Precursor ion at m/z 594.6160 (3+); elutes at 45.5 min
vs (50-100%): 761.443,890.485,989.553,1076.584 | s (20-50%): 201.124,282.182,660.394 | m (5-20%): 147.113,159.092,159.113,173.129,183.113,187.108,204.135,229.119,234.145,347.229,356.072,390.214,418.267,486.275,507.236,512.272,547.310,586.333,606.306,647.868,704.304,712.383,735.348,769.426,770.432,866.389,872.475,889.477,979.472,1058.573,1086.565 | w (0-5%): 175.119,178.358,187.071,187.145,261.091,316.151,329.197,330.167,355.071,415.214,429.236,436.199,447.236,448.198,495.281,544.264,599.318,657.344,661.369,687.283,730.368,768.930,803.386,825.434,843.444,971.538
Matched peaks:
175.119: y1+
436.199: y3+
507.236: y4+
606.306: y5+
735.348: y6+
866.389: y7+
979.472: y8+
704.304: b6+
159.092: immonium W
Best hit: WTSSNQVLMEVAC[Carbamidomethyl]TR
Confidence in the match: 0.90
Also possible: none
PTMs: carbamidomethylation on C13
Theoretical neutral mass: 1780.8236 Da
Explained intensity: 11%
Bonds covered: 8 of 14
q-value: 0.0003
Taxon: Arabidopsis thaliana
Measured neutral mass: 1780.826 Da
Order taken from the database: W1-Q6, C13-T14
Probable co-eluting peptide: LSVETLEALSK (2+), giving y1+ 147.113, b2+ 201.124, y2+ 234.145, y3+ 347.229, y4+ 418.267, b4+ 429.236, y5+ 547.310, y6+ 660.394, y7+ 761.443, b8+ 843.444, y8+ 890.485, y9+ 989.553, y10+ 1076.584

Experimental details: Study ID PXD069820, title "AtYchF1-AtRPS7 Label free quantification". Sample organism: Arabidopsis thaliana. Total protein from 11-day-old whole seedlings, chloroform-methanol precipitation, urea lysis, DTT/iodoacetamide, overnight tryptic digestion, C18 desalting; label-free LC-MS/MS on an Orbitrap Fusion Lumos. Sample details: material: whole seedlings; time: 11 days old. The peptides result from digestion with trypsin. These are HCD spectra acquired on Orbitrap Fusion Lumos.